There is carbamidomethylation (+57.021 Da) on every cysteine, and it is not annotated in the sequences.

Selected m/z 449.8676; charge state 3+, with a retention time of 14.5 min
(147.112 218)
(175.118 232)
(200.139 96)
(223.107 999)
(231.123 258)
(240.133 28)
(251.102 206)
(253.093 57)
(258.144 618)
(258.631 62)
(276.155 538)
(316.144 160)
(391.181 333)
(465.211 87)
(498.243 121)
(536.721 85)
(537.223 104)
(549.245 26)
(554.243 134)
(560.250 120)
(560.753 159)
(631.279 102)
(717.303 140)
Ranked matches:
  SYKHN[Deamidated]YYDEK - near certain, 98%
Precursor error: +2.3 ppm; Matched intensity: 80%; Bonds covered: 7 of 9; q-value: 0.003; Order taken from the database: S1-Y2, K3-H4
Ion assignments:
147.11,y1
276.16,y2
391.18,y3
554.24,y4
717.30,y5
549.25,y8++
251.10,b2
258.63,b4++
631.28,b5
316.14,b5++
536.72,b8++
258.14,y2-H2O
498.24,b4-H2O
223.11,a2
253.09,int. HN[Deamidated]
537.22,b8++ isotope

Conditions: Dental calculus demineralised and proteins extracted by SP3 modified for calculus, trypsin digestion; nanoLC on C18 HSS T3 column, Q Exactive or Q Exactive HF, data-dependent top-12 HCD. Sample details: organism: Homo sapiens; material: dental calculus (archaeological); extract: SP3 protein extraction, trypsin digest. Digestion: trypsin.